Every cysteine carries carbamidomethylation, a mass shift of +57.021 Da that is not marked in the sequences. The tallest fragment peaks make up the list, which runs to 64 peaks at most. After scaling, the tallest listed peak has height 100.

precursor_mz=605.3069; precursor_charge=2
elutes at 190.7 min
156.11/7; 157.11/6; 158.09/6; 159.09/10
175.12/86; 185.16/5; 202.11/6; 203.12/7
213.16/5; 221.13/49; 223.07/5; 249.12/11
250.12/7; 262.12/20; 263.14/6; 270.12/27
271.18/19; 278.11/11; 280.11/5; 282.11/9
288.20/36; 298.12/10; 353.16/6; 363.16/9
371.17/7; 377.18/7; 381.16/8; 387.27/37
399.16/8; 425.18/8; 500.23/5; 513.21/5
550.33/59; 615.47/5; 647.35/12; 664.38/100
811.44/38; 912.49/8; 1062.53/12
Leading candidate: [Gln->pyro-Glu]-QWTFNYVLR
Certainty: 99%
Other contenders: none found
PTMs: cyclisation to pyroglutamate on the N-terminus; Elemental formula: C59H80N14O14; Precursor error: +1.2 ppm
Annotation: 175.12 y1 | 288.20 y2 | 387.27 y3 | 550.33 y4 | 664.38 y5 | 811.44 y6 | 912.49 y7 | 298.12 b2 | 399.16 b3 | 157.11 y1-H2O | 158.09 y1-NH3 | 271.18 y2-NH3 | 647.35 y5-NH3 | 280.11 b2-H2O | 381.16 b3-H2O | 270.12 a2 | 371.17 a3 | 185.16 internal-VL-CO | 213.16 internal-VL | 221.13 internal-TF-CO | 249.12 internal-TF | 250.12 internal-NY-CO | 262.12 internal-FN | 263.14 internal-YV | 278.11 internal-NY | 363.16 internal-TFN | 377.18 internal-NYV | 425.18 internal-FNY | 159.09 imm. W

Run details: Sample: Mus musculus. Peptides were produced with trypsin as the protease. Instrument used: Q Exactive. Fragmentation used: HCD.